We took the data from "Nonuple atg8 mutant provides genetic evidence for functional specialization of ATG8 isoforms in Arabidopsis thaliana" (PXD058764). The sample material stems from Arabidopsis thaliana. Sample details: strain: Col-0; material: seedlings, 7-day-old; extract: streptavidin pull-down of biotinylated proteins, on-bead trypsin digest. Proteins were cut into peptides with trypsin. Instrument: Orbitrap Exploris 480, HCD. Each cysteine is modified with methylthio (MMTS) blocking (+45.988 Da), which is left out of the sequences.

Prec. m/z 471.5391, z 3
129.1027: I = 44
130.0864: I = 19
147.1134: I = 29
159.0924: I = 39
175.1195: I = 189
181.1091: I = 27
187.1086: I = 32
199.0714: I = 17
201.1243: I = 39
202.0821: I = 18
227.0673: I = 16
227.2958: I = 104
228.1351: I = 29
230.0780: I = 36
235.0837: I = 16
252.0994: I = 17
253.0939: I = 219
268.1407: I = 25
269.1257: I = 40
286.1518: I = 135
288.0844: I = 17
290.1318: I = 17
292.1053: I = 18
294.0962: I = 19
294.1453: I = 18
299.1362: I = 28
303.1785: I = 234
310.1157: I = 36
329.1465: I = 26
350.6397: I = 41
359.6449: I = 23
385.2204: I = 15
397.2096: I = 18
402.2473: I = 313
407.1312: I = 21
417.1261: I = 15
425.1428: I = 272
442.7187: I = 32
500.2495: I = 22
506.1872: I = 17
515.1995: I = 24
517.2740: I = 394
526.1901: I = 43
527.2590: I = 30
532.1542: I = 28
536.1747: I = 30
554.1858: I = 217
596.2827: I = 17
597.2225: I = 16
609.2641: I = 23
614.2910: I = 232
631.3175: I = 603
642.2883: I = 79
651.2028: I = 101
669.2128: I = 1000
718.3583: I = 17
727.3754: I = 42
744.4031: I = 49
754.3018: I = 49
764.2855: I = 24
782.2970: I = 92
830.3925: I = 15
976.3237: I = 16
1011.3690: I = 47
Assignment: HDGDEDLNDVQR, 99%
Modifications: none | Formula: C55H85N19O25 | Mass error: -0.7 ppm | Bond coverage: 10 of 11 | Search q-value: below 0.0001 | Neutral mass: 1411.595 Da | Residues the ladder does not order: H1-D2
Peaks accounted for:
- 175.12: y1
- 303.18: y2
- 402.25: y3
- 517.27: y4
- 631.32: y5
- 744.40: y6
- 253.09: b2
- 310.12: b3
- 425.14: b4
- 554.19: b5
- 669.21: b6
- 782.30: b7
- 1011.37: b9
- 506.19: b9++
- 286.15: y2-NH3
- 385.22: y3-NH3
- 500.25: y4-NH3
- 614.29: y5-NH3
- 727.38: y6-NH3
- 235.08: b2-H2O
- 292.11: b3-H2O
- 407.13: b4-H2O
- 536.17: b5-H2O
- 651.20: b6-H2O
- 764.29: b7-H2O
- 526.19: a5
- 754.30: a7
- 202.08: internal-ND-CO
- 228.14: internal-LN
- 230.08: internal-ND
- 288.08: internal-DGD
- 329.15: internal-NDV
- 417.13: internal-DGDE